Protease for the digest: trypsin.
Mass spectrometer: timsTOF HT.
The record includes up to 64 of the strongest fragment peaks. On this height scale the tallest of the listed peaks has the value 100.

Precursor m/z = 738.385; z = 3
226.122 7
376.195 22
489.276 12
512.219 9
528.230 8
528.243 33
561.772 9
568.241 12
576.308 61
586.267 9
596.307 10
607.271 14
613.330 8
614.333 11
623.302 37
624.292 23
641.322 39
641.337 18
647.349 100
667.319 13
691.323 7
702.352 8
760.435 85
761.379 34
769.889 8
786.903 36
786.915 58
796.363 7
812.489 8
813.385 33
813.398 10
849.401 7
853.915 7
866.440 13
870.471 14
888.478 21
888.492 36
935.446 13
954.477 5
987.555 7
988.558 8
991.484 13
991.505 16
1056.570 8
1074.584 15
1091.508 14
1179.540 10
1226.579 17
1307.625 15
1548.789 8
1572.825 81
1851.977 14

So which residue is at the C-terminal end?
Arginine (R)

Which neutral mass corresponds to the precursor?
2212.133 Da, the result of (m/z minus 1.00728) times 3.

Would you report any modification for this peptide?
No, there is none to report.

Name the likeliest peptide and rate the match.
1. LDANNLPQSWSVQLASLSNR - near certain, 99%

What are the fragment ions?
| m/z | ion |
|---|---|
| 376.195 | y3 +SNR |
| 489.276 | y4 +L |
| 576.308 | y5 +S |
| 647.349 | y6 +A |
| 760.435 | y7 +L |
| 888.492 | y8 +Q |
| 987.555 | y9 +V |
| 1074.584 | y10 +S |
| 1572.825 | y14 |
| 786.915 | y14^2 |
| 528.243 | b5 |
| 641.322 | b6 +L |
| 866.440 | b8 +PQ |
| 1226.579 | b11 +SWS |
| 870.471 | y8-H2O |
| 1056.570 | y10-H2O |
| 624.292 | b6-NH3 |
| 849.401 | b8-NH3 |
| 935.446 | b9-H2O |
| 1307.625 | b12-H2O |
| 1548.789 | b14-H2O |
| 613.330 | a6 |
| 586.267 | int PQSWS |
| 988.558 | y9 isotope |

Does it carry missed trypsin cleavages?
None were missed.

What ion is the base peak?
The peak at m/z 647.349 comes from y6, that is, the last 6 residues (ASLSNR), charge 1+.

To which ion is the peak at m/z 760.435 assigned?
The m/z 760.435 peak is y7, meaning the last 7 residues (LASLSNR), charge 1+.

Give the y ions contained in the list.
y3, y4, y5, y6, y7, y8, y9, y10 and y14.